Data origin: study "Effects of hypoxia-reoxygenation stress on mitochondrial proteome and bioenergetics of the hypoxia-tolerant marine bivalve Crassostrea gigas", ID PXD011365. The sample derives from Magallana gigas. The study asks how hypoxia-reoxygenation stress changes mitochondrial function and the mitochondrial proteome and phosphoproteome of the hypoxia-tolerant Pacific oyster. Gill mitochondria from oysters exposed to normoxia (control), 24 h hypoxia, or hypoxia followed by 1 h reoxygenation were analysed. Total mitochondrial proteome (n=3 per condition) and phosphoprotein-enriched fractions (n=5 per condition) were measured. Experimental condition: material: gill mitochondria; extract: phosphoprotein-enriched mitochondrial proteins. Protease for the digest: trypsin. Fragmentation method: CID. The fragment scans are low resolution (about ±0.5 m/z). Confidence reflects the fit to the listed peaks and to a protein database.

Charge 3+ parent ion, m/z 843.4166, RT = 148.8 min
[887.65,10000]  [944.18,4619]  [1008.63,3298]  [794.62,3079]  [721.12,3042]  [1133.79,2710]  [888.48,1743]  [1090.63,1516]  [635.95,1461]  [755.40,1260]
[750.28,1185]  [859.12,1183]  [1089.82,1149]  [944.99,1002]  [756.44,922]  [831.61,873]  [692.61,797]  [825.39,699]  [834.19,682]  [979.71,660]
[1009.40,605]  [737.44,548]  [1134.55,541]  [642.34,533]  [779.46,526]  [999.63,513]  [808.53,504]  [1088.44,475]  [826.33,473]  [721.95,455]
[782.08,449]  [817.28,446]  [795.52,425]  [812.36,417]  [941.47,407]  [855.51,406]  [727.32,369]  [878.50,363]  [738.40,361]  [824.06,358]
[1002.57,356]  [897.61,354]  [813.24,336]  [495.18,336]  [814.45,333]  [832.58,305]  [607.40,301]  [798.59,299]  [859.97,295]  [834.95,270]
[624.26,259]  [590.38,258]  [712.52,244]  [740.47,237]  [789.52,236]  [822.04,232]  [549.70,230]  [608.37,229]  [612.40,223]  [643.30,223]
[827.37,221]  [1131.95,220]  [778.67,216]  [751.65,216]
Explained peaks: 612.40 is y6; 740.47 is y7; 855.51 is y8; 635.95 is y13 2+; 721.12 is y15 2+; 794.62 is y16 2+; 859.12 is y17 2+; 887.65 is y18 2+; 944.18 is y19 2+; 1008.63 is y20 2+; 1089.82 is y21 2+; 1133.79 is y22 2+; 642.34 is b5; 755.40 is b6; 812.36 is b7; 941.47 is b8; 1088.44 is b9; 750.28 is y22-H2O 3+; 643.30 is b5 iso1
Peptide: DFSYELGEFGLGDVSGDKPVVAAR
Confidence in the match: 0.99
Molecular formula: C113H170N28O38; Mass error: +1.9 ppm; Backbone bonds with an ion: 12 of 23; Observed mass: 2527.228 Da; Residues whose order the peaks leave open: D1-F2, G10-L11, G12-G16, P19-R24